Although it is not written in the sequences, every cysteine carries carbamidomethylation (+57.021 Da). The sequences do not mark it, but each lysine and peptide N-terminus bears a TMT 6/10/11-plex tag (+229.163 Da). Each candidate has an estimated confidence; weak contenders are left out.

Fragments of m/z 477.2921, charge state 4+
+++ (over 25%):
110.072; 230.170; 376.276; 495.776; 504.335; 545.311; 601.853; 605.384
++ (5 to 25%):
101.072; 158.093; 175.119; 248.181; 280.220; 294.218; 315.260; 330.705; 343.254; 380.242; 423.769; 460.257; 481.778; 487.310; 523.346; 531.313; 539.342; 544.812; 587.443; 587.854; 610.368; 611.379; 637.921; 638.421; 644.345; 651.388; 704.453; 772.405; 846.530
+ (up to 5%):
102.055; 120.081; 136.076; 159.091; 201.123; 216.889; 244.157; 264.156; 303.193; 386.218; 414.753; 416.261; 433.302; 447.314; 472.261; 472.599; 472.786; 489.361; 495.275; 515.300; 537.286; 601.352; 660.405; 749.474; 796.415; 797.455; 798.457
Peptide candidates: {"GKDCAVIVTQK": "99%"}
PTMs: only the fixed ones
Molecular formula: C75[13C]12H151N18[15N]3O23S
Theoretical neutral mass: 1905.1326 Da
Precursor error: +3.5 ppm
Share of listed intensity explained: 54%
Bonds covered: 8 of 10
From protein: Proteasome subunit alpha type-6 (Psma6, P60901)
Position in protein: 44-54
Species: Rattus norvegicus
Precursor neutral mass: 1905.139 Da
Fragment ions: 545.31: b6(2+); 376.28: y1; 495.78: b5(2+); 601.85: b7(2+); 605.38: y3; 230.17: cleaved tag; 504.34: y2; 460.26: b4(2+); 704.45: y4; 487.31: y2-NH3; 380.24: b3(2+); 651.39: b8(2+); 101.07: Q immonium; 244.16: y2-NH3(2+); 472.79: precursor-H2O(4+); 201.12: VT internal; 303.19: y3(2+)

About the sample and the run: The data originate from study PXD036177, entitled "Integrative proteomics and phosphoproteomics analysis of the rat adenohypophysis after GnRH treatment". Taxon: Rattus norvegicus. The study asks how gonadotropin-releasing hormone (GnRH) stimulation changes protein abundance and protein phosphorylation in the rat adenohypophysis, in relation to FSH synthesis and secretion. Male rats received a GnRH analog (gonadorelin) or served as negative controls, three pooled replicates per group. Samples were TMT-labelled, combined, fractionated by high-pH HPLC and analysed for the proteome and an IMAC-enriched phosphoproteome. The sample: material: adenohypophysis; multiplexed conditions: negative control and GnRH (gonadorelin) treated. enzyme=trypsin. Note that the data were acquired on Q Exactive HF with HCD fragmentation.